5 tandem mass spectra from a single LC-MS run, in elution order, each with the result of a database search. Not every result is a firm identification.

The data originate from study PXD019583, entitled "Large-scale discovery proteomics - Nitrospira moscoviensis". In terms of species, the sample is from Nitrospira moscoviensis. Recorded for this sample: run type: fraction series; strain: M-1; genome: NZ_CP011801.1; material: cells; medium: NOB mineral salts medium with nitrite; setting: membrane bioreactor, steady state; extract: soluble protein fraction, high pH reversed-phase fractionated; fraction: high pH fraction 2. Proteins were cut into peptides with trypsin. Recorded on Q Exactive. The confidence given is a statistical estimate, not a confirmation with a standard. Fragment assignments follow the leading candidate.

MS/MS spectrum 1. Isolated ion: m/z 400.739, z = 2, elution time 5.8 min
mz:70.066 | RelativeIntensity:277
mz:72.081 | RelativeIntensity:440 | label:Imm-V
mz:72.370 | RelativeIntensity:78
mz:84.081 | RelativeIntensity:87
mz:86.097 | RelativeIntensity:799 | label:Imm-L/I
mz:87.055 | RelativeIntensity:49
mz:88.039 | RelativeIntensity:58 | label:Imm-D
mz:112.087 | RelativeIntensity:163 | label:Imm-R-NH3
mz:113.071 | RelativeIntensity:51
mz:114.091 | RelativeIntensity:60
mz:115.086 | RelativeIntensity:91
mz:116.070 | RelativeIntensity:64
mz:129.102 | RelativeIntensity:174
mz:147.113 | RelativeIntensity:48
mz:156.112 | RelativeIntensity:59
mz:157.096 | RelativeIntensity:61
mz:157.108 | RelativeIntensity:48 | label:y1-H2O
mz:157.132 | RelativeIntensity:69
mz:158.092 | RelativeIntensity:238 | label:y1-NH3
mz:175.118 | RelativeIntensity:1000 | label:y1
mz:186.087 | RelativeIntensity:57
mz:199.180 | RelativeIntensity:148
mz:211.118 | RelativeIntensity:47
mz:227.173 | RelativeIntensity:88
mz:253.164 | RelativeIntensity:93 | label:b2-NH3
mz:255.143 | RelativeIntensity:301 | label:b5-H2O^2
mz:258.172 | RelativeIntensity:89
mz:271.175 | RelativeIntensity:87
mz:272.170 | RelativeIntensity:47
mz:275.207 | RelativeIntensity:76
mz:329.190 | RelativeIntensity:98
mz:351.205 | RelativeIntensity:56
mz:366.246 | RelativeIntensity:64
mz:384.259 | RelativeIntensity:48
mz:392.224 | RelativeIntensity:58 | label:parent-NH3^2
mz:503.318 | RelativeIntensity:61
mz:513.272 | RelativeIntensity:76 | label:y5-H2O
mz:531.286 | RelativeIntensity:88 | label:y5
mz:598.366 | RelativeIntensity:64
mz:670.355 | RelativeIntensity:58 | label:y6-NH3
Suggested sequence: LRDAAVR
Probability correct: 15%
Not ruled out: RDLAGLR - 10%
Another sequence also explains some of the peaks.

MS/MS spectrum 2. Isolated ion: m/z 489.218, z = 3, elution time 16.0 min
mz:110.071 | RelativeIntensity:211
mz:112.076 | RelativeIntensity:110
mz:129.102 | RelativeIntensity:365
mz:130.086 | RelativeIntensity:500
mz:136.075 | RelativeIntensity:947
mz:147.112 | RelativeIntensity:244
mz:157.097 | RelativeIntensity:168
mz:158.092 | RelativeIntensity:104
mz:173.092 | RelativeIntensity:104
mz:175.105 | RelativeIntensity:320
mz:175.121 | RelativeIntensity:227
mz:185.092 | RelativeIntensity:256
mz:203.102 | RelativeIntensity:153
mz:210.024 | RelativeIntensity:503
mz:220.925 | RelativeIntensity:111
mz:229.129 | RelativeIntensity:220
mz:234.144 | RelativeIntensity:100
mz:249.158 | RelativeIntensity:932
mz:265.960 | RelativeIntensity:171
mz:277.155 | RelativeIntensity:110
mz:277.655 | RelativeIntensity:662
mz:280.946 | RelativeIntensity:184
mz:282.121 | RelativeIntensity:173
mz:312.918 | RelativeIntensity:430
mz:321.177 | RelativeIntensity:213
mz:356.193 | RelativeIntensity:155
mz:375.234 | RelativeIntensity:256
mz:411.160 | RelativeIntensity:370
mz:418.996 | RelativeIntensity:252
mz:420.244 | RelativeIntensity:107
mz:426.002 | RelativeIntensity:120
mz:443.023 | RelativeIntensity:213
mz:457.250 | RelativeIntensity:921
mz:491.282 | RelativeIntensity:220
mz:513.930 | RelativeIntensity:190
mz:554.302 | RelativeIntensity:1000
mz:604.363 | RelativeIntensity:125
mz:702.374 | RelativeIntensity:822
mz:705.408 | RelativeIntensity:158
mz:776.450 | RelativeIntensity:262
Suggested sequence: no confident match
Several fragments fit a peptide of similar m/z: TTATIAVSSK [z=2] - 147.112 y1; 203.102 b2; 234.144 y2; 321.177 y3; 420.244 y4; 491.282 y5; 604.363 y6; 776.450 y8

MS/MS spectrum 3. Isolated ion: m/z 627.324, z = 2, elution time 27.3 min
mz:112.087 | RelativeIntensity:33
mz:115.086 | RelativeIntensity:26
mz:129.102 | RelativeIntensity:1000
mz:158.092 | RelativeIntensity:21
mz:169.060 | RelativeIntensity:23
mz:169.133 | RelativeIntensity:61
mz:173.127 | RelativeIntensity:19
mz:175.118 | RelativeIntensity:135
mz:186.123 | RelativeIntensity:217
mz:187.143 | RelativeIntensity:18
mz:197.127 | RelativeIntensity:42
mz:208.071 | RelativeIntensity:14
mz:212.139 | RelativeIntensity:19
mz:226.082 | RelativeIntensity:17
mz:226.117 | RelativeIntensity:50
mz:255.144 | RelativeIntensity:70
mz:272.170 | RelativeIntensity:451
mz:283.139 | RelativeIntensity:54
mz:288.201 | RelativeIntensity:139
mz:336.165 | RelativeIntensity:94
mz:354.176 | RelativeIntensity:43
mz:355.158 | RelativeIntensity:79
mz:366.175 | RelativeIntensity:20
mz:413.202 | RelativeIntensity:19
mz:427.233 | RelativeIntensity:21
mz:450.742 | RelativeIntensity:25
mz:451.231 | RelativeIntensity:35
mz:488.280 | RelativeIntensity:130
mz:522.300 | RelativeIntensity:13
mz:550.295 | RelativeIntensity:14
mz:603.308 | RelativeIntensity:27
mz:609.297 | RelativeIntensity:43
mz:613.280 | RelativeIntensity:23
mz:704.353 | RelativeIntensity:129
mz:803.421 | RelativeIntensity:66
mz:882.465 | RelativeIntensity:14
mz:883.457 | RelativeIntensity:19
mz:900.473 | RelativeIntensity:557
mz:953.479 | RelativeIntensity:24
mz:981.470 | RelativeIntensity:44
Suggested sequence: unassigned

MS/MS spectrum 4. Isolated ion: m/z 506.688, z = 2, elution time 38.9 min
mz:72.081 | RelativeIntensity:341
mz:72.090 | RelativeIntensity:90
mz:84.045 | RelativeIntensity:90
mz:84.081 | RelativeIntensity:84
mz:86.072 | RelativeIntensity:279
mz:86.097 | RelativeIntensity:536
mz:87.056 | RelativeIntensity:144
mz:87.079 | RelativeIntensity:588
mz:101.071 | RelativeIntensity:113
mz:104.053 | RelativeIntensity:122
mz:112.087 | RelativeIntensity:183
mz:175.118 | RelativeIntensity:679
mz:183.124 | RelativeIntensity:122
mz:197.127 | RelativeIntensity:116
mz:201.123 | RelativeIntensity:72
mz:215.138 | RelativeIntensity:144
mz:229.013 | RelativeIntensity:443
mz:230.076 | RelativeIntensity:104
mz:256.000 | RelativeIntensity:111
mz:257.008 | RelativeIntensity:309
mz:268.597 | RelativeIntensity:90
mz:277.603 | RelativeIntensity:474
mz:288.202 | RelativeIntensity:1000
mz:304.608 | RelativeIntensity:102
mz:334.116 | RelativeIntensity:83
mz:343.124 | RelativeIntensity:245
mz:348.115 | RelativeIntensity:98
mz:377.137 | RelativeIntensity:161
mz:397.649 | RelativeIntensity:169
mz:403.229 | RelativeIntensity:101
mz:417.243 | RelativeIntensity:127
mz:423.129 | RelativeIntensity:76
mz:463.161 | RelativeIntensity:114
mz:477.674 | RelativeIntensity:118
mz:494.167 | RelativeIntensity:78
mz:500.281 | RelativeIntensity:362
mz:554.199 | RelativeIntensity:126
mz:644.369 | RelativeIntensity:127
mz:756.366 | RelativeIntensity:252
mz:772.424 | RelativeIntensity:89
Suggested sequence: not identified

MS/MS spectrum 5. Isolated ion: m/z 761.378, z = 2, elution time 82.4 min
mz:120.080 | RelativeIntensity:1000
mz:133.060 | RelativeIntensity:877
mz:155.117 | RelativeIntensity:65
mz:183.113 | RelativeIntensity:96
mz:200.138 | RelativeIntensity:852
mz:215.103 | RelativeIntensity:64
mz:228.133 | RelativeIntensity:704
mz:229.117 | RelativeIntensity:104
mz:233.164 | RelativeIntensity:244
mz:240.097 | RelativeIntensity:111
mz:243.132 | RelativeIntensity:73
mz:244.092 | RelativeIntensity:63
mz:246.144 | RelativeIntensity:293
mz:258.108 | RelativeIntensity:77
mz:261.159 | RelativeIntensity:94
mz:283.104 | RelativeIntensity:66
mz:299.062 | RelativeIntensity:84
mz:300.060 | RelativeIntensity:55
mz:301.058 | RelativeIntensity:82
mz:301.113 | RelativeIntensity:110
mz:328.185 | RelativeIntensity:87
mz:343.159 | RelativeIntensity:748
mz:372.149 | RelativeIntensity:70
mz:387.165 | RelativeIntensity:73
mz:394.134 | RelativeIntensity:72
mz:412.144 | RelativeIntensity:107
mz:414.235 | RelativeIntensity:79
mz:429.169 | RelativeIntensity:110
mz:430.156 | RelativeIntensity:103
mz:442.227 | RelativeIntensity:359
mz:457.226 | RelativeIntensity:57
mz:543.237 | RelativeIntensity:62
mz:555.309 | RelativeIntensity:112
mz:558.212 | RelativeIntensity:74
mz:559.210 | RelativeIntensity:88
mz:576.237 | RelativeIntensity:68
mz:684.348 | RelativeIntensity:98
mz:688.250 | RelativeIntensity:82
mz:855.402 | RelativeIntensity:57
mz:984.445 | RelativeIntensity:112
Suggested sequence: unassigned